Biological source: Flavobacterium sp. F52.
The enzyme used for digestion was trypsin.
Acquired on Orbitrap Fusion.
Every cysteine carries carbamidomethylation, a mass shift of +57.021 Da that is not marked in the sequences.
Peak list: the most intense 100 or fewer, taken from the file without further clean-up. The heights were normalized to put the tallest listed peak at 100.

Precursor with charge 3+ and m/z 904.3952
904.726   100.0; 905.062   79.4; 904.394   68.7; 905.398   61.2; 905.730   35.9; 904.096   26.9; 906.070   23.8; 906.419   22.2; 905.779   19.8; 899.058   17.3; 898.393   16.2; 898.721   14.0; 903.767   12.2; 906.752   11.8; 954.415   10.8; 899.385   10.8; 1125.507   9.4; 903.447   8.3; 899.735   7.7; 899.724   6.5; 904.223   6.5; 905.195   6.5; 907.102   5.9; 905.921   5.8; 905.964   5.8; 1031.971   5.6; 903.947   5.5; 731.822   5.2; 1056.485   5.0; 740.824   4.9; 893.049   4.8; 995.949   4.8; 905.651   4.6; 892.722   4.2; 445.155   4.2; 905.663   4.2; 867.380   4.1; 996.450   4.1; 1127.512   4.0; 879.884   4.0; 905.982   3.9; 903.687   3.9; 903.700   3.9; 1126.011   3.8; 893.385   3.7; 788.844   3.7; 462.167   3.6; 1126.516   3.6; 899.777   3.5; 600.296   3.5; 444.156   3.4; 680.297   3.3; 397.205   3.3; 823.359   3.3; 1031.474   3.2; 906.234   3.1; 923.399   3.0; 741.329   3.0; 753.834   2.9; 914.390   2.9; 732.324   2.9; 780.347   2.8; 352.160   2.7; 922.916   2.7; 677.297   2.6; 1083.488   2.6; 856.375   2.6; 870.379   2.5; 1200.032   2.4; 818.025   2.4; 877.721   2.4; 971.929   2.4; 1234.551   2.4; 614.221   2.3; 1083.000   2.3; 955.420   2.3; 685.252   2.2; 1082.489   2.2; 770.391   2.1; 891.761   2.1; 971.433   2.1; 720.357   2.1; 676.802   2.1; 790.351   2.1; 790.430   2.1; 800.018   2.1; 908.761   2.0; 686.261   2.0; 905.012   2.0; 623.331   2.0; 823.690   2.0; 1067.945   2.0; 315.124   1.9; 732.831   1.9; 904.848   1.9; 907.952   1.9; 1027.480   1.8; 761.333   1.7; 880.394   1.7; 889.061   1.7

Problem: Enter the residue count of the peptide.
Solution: The peptide is 24 residues long.

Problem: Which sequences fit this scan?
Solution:
- ENAM(ox)STAFSHIFQGGYSSGYYSYK: very high

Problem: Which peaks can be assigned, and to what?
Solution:
y3 +SYK	397.205
y6 +GYY	780.347
y7 +S	867.380
y8 +S	954.415
y12^2	680.297
y13^2 +F	753.834
y17^2	995.949
y18^2 +A	1031.474
y20^2 +ST	1125.507
y22^2 +AM(ox)	1234.551
b3 +ENA	315.124
b4 +M(ox)	462.167
b12^2	676.802
b13^2 +Q	740.824
b17^2	922.916
b4-H2O	444.156
b13-H2O^2	731.822
b15-H2O^2	788.844
b16-H2O^2	870.379
b17-NH3^2	914.390
b20-NH3^2	1067.945
prec-H2O^3	898.393
prec^3	904.394
b13-H2O^2 M+1	732.324
b13-H2O^2 M+2	732.831
b13^2 M+1	741.329
prec-H2O^3 M+1	898.721
prec-H2O^3 M+2	899.058
prec-H2O^3 M+3	899.385
prec^3 M+1	904.726
prec^3 M+2	905.062
prec^3 M+3	905.398
y8 M+1	955.420
y17^2 M+1	996.450
y18^2 M+1	1031.971
y20^2 M+1	1126.011
y20^2 M+2	1126.516